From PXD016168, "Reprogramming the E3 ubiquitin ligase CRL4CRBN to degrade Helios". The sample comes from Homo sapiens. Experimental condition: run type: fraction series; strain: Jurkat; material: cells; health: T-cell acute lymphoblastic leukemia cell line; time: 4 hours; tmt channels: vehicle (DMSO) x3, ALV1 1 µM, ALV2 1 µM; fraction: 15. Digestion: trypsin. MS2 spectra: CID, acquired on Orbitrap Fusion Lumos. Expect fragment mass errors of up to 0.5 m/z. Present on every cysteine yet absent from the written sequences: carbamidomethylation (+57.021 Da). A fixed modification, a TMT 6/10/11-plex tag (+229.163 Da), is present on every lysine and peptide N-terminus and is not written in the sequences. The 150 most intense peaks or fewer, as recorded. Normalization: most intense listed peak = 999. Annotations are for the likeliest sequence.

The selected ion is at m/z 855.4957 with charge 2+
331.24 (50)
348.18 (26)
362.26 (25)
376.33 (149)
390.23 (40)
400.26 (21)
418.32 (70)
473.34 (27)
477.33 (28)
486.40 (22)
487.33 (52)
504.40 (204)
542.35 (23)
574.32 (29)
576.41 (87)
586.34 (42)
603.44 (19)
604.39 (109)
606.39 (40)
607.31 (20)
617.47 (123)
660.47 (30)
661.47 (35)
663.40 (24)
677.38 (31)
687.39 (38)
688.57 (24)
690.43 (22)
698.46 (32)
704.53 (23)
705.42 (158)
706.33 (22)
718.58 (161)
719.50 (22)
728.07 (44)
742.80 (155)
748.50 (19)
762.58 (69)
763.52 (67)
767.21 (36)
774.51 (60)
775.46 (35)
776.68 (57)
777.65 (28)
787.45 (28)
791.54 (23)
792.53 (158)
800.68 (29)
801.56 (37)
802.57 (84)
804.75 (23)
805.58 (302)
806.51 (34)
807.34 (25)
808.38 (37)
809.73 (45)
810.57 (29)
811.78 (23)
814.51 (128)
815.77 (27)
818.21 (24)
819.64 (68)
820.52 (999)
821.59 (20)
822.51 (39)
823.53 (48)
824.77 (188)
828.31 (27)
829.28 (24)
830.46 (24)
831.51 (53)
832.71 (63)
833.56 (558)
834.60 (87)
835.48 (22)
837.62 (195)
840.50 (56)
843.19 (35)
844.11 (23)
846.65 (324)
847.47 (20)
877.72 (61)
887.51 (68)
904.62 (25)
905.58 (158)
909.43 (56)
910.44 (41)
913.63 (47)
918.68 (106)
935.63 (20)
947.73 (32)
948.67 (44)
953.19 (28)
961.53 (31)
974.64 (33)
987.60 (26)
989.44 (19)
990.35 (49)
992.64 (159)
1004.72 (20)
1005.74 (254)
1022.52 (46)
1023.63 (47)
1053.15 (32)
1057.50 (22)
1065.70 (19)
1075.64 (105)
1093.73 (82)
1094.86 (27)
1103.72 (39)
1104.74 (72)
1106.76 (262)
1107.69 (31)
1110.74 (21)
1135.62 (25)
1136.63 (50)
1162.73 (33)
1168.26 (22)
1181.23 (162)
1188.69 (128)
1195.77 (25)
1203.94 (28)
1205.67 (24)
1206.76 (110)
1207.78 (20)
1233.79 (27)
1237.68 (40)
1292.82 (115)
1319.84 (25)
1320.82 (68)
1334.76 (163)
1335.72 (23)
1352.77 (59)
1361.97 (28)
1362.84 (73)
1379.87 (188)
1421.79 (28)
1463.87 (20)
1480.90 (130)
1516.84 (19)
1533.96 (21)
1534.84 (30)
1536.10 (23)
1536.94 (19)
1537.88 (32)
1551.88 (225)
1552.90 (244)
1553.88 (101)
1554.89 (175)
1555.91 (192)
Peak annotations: 846.65 is prec-H2O++; 805.58 is y5; 1106.76 is y8; 1005.74 is y7; 504.40 is y2; 1379.87 is y10; 1334.76 is b10; 718.58 is y4; 992.64 is b7; 792.53 is b5; 905.58 is b6; 705.42 is b4; 376.33 is y1; 1188.69 is b9-H2O; 617.47 is y3; 1292.82 is y9; 1206.76 is b9; 604.39 is b3; 918.68 is y6; 1075.64 is b8-H2O; 576.41 is a3; 1093.73 is b8; 1362.84 is y10-NH3; 418.32 is b2; 887.51 is b6-H2O; 774.51 is b5-H2O; 331.24 is b1; 586.34 is b3-H2O; 687.39 is b4-H2O; 775.46 is b5-H2O M+1; 806.51 is y5 M+1; 974.64 is b7-H2O; 1107.69 is y8 M+1; 1094.86 is b8 M+1; 1335.72 is b10 M+1; 706.33 is b4 M+1; 486.40 is y2-H2O; 719.50 is y4 M+1; 400.26 is b2-H2O; 1207.78 is b9 M+1
Best hit: TSWTSLSTIQK (99%)
Modifications: only the fixed ones; Formula: C71[13C]8H130N16[15N]2O23; Theoretical neutral mass: 1708.9765 Da; Precursor error: +0.2 ppm; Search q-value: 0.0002; Measured neutral mass: 1708.977 Da; Order not fixed by the main ion series: none